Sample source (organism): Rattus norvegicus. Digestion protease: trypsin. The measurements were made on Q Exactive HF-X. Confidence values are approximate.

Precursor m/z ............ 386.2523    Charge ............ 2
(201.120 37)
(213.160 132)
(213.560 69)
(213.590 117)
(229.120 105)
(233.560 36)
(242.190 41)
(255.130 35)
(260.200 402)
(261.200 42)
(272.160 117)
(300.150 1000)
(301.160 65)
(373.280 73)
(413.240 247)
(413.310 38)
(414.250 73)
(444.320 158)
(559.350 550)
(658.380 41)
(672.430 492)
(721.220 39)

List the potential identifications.
VLDALIK, probability 99%

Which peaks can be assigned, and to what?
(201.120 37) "none"
(213.160 132) "b2"
(213.560 69) "none"
(213.590 117) "none"
(229.120 105) "internal LD"
(233.560 36) "none"
(242.190 41) "none"
(255.130 35) "none"
(260.200 402) "y2"
(261.200 42) "none"
(272.160 117) "none"
(300.150 1000) "none"
(301.160 65) "none"
(373.280 73) "y3"
(413.240 247) "internal LDAL"
(413.310 38) "none"
(414.250 73) "none"
(444.320 158) "y4"
(559.350 550) "y5"
(658.380 41) "none"
(672.430 492) "y6"
(721.220 39) "none"

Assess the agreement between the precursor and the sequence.
The theoretical m/z is 386.2524, which gives an error of -0.2 ppm.

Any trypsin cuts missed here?
None present.

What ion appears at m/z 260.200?
The signal at m/z 260.200 corresponds to y2, namely the last 2 residues (IK), charge 1+.